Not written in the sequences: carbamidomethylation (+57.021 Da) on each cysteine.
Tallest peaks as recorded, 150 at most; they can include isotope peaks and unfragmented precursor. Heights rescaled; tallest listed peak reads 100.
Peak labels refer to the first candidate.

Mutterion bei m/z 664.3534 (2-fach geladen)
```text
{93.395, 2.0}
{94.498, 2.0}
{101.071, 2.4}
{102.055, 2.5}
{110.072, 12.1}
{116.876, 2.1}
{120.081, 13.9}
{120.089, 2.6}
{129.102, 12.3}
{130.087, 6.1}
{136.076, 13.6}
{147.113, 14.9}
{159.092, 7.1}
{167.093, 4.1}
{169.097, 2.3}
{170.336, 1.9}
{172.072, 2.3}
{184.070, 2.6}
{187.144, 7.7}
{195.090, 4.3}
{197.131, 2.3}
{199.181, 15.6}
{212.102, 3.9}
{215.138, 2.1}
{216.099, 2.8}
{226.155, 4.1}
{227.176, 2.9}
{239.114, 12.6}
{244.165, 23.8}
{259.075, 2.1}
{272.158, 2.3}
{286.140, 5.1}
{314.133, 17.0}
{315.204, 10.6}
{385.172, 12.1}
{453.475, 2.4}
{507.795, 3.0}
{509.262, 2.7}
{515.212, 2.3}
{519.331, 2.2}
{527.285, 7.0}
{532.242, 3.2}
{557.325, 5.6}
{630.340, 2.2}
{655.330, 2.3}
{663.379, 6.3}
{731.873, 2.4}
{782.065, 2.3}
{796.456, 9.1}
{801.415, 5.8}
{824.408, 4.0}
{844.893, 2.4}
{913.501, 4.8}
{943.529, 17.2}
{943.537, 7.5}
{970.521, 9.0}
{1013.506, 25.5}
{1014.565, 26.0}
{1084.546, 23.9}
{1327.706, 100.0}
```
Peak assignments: y1 147.113, y2 244.165, y3 315.204, y5 527.285, y8 943.537, y9 1014.565, y9++ 507.795, y10++ 557.325, b3 314.133, b4 385.172, b5 532.242, b7 801.415, b9 1013.506, b10 1084.546, y1-H2O 129.102, y1-NH3 130.087, y2-H2O 226.155, a3 286.140, precursor 1327.706, internal-AP 169.097, imm E 102.055, imm F 120.081
Shortlist:
1. (fo)-GEVAFLRPDAPK: good, 85%
2. another sequence or form: speculative, 15%
Mods: formylation on the N-terminus
Calculated monoisotopic mass: 1326.6932 Da
Intensity explained: 64%
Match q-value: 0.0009

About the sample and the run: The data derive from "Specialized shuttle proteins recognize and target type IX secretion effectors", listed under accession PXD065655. The sample originates from Flavobacterium johnsoniae. Experimental condition: strain: CJ1827 (streptomycin-resistant derivative of ATCC 17061); material: cell lysate; medium: Casitone Yeast Extract (CYE); extract: anti-GFP co-immunoprecipitation after DSSO cross-linking. Proteins were subjected to digestion with trypsin. Data were collected on Q Exactive Plus. The peak lists were processed by MaxQuant, which moves fragments of known charge to their 1+ m/z.